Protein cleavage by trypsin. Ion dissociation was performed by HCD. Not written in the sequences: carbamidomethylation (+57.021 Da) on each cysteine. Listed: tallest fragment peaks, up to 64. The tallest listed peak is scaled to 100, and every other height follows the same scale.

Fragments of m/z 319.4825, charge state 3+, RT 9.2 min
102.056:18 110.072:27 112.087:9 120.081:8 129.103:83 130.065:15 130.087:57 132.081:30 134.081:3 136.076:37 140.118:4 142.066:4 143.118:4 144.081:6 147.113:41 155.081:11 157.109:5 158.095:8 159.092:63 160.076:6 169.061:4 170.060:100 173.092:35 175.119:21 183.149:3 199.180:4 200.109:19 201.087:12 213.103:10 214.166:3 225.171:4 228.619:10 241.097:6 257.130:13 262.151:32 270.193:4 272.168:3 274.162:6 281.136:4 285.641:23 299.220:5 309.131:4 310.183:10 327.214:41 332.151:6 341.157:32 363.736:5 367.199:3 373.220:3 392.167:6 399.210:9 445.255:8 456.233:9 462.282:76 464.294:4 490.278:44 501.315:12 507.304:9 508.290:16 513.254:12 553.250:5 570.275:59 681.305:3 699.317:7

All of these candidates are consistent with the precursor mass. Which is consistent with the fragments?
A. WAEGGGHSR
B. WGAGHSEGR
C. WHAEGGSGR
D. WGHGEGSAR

(A)
Match counts for b and y ions: 11 for A, 1 for B, 1 for C and 1 for D.

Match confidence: firm
Peak assignments: y1 = 175.12; y2 = 262.15; y3 = 399.21; y3^2+ = 200.11; y4 = 456.23; y4^2+ = 228.62; y5 = 513.25; y5^2+ = 257.13; y6 = 570.28; y6^2+ = 285.64; y7 = 699.32; y1-H2O = 157.11; y6-NH3 = 553.25; y7-H2O = 681.31; y7-H2O^2+ = 341.16; internal GGGH = 309.13; imm. E = 102.06; imm. H = 110.07; imm. R-NH3 = 112.09; imm. W = 159.09